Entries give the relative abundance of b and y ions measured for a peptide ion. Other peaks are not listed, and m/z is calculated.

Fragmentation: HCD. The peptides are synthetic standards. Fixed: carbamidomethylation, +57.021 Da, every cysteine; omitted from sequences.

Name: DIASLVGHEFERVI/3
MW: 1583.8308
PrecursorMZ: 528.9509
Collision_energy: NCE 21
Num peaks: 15
229.118 18 b2
300.155 5 b3
387.187 2 b4
465.246 1 y7^2+
493.756 4 y8^2+
500.271 1 b5
516.314 1 y4
543.291 6 y9^2+
599.340 1 b6
599.833 6 y10^2+
643.349 21 y11^2+
663.382 1 y5
678.867 100 y12^2+
792.425 1 y6
986.505 1 y8

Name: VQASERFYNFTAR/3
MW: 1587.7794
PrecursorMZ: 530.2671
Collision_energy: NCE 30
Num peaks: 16
175.119 6 y1
228.134 11 b2
246.156 1 y2
299.171 1 b3
347.204 2 y3
491.243 8 b8^2+
494.272 2 y4
537.778 3 y8^2+
602.299 2 y9^2+
608.315 3 y5
645.815 16 y10^2+
672.323 3 b11^2+
681.333 100 y11^2+
745.363 30 y12^2+
771.378 2 y6
918.447 2 y7

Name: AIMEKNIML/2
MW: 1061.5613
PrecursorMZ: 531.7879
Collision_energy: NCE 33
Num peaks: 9
132.102 100 y1
185.128 54 b2
263.142 24 y2
445.212 11 b4
573.307 15 b5
618.364 12 y5
687.349 58 b6
800.433 49 b7
878.447 37 y7

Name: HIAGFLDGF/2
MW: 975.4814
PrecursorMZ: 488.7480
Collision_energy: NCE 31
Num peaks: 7
166.086 100 y1
223.108 49 y2
251.150 46 b2
379.209 10 b4
526.277 86 b5
639.361 21 b6
754.388 14 b7

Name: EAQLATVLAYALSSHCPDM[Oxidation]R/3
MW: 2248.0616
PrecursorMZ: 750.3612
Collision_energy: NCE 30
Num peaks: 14
175.119 21 y1
322.154 48 y2
329.146 65 b3
513.267 16 b5
534.234 23 y4
676.790 24 y11^2+
712.308 38 y12^2+
768.850 57 y13^2+
818.385 47 y14^2+
858.425 14 b16^2+
868.908 100 y15^2+
904.427 98 y16^2+
960.969 55 y17^2+
1005.388 23 y8

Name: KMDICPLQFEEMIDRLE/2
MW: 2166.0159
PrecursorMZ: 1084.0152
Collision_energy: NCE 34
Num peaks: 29
148.060 2 y1
260.143 15 b2
261.145 4 y2
375.170 75 b3
417.246 100 y3
488.254 40 b4
532.273 26 y4
645.357 19 y5
648.284 52 b5
696.320 2 b11^2+
745.337 4 b6
760.377 7 y12^2+
776.397 35 y6
840.392 9 y13^2+
858.421 13 b7
905.440 31 y7
953.947 8 b15^2+
954.448 3 y15^2+
986.480 11 b8
1010.489 2 b16^2+
1034.482 34 y8
1133.548 4 b9
1181.551 60 y9
1262.591 3 b10
1309.609 26 y10
1391.633 2 b11
1422.693 9 y11
1519.746 58 y12
1679.777 4 y13

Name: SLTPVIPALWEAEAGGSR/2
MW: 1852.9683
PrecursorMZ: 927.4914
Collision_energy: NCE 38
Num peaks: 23
175.119 3 y1
201.123 16 b2
262.151 1 y2
302.171 8 b3
319.172 1 y3
376.194 4 y4
399.224 1 b4
447.231 14 y5
498.292 6 b5
576.274 3 y6
611.376 1 b6
622.307 2 y12^2+
647.311 15 y7
678.849 1 y13^2+
776.353 10 y8
962.433 15 y9
1075.517 7 y10
1146.554 5 y11
1243.607 100 y12
1356.691 8 y13
1455.759 2 y14
1535.810 1 b15
1552.812 8 y15

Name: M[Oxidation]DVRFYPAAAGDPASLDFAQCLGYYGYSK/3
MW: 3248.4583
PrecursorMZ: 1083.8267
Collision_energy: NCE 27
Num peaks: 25
147.113 10 y1
234.145 23 y2
454.230 50 y4
498.734 16 b8^2+
534.253 16 b9^2+
617.293 49 y5
655.795 14 b12^2+
704.322 17 b13^2+
780.356 18 y6
828.371 28 b6
837.378 59 y7
897.412 18 b17^2+
925.424 10 b7
950.462 35 y8
970.448 25 y17^2+
970.946 44 b18^2+
996.461 19 b8
1067.498 22 b9
1110.492 30 y9
1138.535 20 b10
1238.551 21 y10
1309.588 23 y11
1310.583 100 b12
1456.657 15 y12
1571.683 14 y13

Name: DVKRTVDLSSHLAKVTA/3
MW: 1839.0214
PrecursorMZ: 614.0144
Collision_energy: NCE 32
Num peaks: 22
191.103 100 y2
215.103 6 b2
290.171 8 y3
350.211 8 b6^2+
370.227 34 y7^2+
407.725 21 b7^2+
413.743 12 y8^2+
464.267 11 b8^2+
489.303 24 y5
507.783 8 b9^2+
513.801 27 y10^2+
619.828 59 b11^2+
620.848 12 y12^2+
676.370 53 b12^2+
699.415 12 b6
711.889 51 b13^2+
775.936 39 b14^2+
814.442 53 b7
825.470 43 b15^2+
826.478 32 y8
927.526 8 b8
1101.590 9 b10